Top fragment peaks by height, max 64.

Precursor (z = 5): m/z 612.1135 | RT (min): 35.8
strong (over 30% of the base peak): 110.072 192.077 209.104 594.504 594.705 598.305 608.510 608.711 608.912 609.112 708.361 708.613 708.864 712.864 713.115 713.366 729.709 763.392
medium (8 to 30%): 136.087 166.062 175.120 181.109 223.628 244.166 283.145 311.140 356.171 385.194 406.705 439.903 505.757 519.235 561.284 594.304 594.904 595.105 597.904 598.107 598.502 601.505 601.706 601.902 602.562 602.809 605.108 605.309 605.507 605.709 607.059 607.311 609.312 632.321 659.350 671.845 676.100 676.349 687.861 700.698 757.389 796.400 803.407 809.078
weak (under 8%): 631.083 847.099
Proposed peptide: AHFYLHTSFSRPHTGPPLPTPGPDRDR [99%]
Modifications: none
Chemical formula: C138H202N42O38
Protein: Carbohydrate sulfotransferase 12 (CHST12, Q9NRB3)
Species: Homo sapiens
Precursor neutral mass: 3055.531 Da
Peak identities:
110.072: imm(H)
175.120: y1
181.109: a2
209.104: b2
223.628: y3++
356.171: b3
385.194: b6++
406.705: y7++
439.903: y12+++
505.757: y9++
519.235: b4
561.284: internal HFYL
597.904: y26^5
598.107: y26^5 M+1
598.305: y26^5 M+2
598.502: y26^5 M+3
608.510: precursor-H2O^5
608.711: precursor-NH3^5
608.912: precursor-NH3^5 M+1
609.112: precursor-NH3^5 M+2
609.312: precursor-NH3^5 M+3
632.321: b5
659.350: y12++
687.861: y13++
700.698: y19+++
729.709: y20+++
763.392: y21+++
809.078: y22+++

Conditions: The sample was prepared from Homo sapiens. Ions fragmented via HCD.